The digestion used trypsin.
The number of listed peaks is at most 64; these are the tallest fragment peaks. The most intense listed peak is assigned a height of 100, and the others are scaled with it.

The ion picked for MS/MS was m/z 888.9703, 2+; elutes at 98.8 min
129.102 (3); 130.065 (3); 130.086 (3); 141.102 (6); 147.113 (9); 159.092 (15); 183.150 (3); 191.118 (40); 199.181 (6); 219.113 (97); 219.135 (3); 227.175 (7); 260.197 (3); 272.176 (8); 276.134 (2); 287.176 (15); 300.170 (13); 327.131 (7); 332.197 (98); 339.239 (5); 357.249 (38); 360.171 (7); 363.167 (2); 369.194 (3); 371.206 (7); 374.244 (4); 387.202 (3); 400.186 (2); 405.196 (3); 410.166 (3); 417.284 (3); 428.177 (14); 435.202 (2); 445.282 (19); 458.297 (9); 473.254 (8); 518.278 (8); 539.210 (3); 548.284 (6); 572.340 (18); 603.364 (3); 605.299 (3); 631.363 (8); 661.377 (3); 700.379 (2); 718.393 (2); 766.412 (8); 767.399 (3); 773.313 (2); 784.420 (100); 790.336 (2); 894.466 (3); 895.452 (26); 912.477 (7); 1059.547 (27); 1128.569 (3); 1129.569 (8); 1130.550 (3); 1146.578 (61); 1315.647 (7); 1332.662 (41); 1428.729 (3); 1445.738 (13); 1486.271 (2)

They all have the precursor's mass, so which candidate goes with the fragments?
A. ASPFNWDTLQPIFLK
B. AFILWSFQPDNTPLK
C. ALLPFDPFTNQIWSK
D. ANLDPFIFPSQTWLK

Answer: B
Matched b and y ion counts: 2 for A, 16 for B, 2 for C and 2 for D.

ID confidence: 99%
Explained peaks: 129.102 y1-H2O+, 130.086 y1-NH3+, 147.113 y1+, 159.092 Imm-W, 191.118 a2+, 199.181 internal-IL-CO, 219.113 b2+, 227.175 internal-IL, 260.197 y2+, 272.176 internal-LW-CO, 276.134 internal-FQ, 300.170 internal-LW, 327.131 internal-PDN, 332.197 b3+, 339.239 y3-H2O+, 357.249 y3+, 363.167 internal-SFQ, 369.194 internal-LWS-H2O, 374.244 internal-FIL, 387.202 internal-LWS, 417.284 a4+, 428.177 internal-PDNT, 445.282 b4+, 458.297 y4+, 572.340 y5+, 603.364 a5+, 631.363 b5+, 700.379 b6-H2O+, 718.393 b6+, 766.412 y7-H2O+, 767.399 y7-NH3+, 784.420 y7+, 894.466 y8-H2O+, 895.452 y8-NH3+, 912.477 y8+, 1059.547 y9+, 1128.569 y10-H2O+, 1146.578 y10+, 1332.662 y11+, 1445.738 y12+